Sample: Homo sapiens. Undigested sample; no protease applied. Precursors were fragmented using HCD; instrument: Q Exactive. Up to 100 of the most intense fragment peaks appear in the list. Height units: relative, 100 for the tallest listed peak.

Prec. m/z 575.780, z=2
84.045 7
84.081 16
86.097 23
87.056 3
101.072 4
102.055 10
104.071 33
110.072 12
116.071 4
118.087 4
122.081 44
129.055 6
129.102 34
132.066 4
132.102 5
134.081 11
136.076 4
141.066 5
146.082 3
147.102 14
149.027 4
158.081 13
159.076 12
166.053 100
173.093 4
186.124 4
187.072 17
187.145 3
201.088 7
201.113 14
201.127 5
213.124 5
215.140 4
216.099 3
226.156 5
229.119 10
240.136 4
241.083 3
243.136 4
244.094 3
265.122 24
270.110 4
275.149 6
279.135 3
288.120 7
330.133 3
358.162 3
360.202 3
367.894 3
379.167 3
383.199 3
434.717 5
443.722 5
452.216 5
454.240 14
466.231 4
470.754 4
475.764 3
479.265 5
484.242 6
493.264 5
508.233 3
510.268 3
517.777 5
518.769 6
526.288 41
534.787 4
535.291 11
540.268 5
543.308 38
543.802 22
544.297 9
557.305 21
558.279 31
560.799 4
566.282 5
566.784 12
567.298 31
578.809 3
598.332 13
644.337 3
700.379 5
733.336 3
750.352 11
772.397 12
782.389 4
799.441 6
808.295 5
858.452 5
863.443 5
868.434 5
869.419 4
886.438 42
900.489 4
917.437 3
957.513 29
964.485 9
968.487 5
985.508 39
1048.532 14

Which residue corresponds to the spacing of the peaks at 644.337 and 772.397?
They sit 128.060 apart, and that matches glutamine (Q) (residue mass 128.059).

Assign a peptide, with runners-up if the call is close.
GETIRSQNVM[+15.9949] (confident)

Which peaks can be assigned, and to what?
immonium E-18: 84.045
immonium L/I: 86.097
immonium N: 87.056
immonium Q: 101.072
immonium E: 102.055
a2: 159.076
y1: 166.053
b2: 187.072
y2: 265.122
b3-18: 270.110
b3: 288.120
y3: 379.167
b8-18(2+): 434.717
b8(2+): 443.722
b5: 557.305
b6: 644.337
y6-17: 733.336
y6: 750.352
b7: 772.397
y7-64: 799.441
y7: 863.443
b8-18: 868.434
b8-17: 869.419
b8: 886.438
y8-64: 900.489
a9: 957.513
y8: 964.485
b9-17: 968.487
b9: 985.508

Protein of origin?
T-complex protein 1 subunit alpha (TCP1, P17987), residues 14 to 23.

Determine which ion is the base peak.
What appears at m/z 166.053 is y1, namely the last residue (M), charge 1+.

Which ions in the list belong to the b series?
b2, b3, b5, b6, b7, b8 and b9.